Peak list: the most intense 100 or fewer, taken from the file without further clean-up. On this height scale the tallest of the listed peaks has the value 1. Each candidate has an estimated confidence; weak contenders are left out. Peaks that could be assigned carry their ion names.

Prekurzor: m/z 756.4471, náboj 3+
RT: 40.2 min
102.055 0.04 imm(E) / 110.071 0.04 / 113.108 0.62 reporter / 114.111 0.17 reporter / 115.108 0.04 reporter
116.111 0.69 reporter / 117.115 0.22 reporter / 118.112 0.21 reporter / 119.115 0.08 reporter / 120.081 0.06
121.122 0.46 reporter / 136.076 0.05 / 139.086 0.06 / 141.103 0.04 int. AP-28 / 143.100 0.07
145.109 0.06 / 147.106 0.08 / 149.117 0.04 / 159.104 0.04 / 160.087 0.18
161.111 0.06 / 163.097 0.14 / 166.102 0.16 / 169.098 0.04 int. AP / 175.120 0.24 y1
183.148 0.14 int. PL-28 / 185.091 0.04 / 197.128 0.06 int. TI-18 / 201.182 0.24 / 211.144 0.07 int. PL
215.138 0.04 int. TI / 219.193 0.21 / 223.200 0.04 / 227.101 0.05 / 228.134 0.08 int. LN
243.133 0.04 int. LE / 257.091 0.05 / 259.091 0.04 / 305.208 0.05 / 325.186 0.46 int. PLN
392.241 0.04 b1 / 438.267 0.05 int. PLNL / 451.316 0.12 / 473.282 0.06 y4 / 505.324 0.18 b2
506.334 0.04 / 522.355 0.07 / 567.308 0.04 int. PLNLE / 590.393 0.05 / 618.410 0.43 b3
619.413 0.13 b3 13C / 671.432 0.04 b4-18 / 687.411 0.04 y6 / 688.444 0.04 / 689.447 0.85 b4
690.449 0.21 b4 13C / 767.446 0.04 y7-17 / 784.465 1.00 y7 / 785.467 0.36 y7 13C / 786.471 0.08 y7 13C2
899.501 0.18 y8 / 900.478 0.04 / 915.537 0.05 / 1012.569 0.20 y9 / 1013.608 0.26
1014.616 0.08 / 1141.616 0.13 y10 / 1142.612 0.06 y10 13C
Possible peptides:
  [+304.2054]-SLLAPLNLEIDPTIQAVR, 99%
Elemental formula: C95[13C]7H175N26[15N]O30; Monoisotopic mass: 2266.3203 Da; Mass error: -0.4 ppm; Matched intensity: 76%; Cleavages seen: 11 of 17; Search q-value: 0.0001; Neutral mass: 2266.319 Da

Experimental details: The sample is from Acanthochromis polyacanthus. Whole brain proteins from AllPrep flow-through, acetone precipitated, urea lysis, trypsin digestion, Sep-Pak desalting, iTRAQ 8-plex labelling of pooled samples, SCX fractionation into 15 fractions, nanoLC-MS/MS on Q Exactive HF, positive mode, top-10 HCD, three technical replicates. Recorded for this sample: material: whole brain; time: juvenile, 5 weeks old; extract: protein, tryptic peptides, SCX fractionated; mixed channels: control and elevated CO2 (short-term, long-term, inter-generational) for sensitive and tolerant parental phenotypes. Protease used: trypsin. Data acquired on Q Exactive HF.